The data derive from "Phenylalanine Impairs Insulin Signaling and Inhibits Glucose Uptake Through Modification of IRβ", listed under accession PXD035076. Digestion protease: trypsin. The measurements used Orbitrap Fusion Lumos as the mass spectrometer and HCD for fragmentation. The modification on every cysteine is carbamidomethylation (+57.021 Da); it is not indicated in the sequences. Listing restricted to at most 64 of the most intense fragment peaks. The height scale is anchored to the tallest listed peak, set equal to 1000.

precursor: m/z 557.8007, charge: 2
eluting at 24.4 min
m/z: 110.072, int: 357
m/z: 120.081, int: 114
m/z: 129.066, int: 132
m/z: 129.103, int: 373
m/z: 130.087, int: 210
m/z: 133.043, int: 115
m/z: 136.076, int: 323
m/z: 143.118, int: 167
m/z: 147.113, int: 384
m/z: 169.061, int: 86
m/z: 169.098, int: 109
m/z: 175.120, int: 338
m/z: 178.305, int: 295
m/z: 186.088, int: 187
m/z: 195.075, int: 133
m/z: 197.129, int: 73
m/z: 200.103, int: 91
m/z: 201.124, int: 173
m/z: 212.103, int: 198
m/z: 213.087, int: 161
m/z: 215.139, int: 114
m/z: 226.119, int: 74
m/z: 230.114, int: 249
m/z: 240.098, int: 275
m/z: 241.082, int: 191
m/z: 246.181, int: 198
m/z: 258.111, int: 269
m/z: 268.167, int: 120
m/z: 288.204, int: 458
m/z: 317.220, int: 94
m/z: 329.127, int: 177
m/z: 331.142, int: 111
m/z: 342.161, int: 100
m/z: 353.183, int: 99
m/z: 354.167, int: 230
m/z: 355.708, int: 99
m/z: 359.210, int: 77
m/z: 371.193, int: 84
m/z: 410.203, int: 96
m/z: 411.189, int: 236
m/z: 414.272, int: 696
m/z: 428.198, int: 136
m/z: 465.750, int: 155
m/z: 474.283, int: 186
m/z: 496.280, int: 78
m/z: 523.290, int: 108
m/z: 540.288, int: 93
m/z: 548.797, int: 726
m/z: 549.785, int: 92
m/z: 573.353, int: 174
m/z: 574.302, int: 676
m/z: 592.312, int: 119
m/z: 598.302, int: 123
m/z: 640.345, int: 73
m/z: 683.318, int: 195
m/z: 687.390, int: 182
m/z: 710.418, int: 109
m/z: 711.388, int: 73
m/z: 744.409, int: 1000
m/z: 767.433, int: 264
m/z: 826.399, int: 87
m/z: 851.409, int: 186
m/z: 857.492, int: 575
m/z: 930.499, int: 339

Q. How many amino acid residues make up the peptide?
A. Its length is 10 residues.

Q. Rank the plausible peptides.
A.
1. QELGICPAVK (confidence 99%)

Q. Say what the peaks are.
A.
ion	m/z
y7	744.409
prec-18^2	548.797
y4	414.272
y5	574.302
y8	857.492
y1	147.113
y1-18	129.103
b2-18	240.098
b2	258.111
a2	230.114
b4-17	411.189
b3-17	354.167
y1-17	130.087
y2	246.181
b6-18	683.318
b2-17	241.082
b8-18	851.409
y6	687.390
internal CPA	329.127
internal GICP	428.198
internal PAV	268.167
imm. C(cam)	133.043
internal GIC	331.142
internal PA	169.098
b5-18	523.290
b3-18	353.183
b4-18	410.203
y3	317.220
b3	371.193

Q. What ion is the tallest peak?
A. m/z 744.409 represents y7, namely the last 7 residues (GICPAVK), charge 1+.

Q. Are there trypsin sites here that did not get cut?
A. Zero missed sites.

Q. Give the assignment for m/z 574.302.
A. m/z 574.302: y5, the last 5 residues (CPAVK), charge 1+.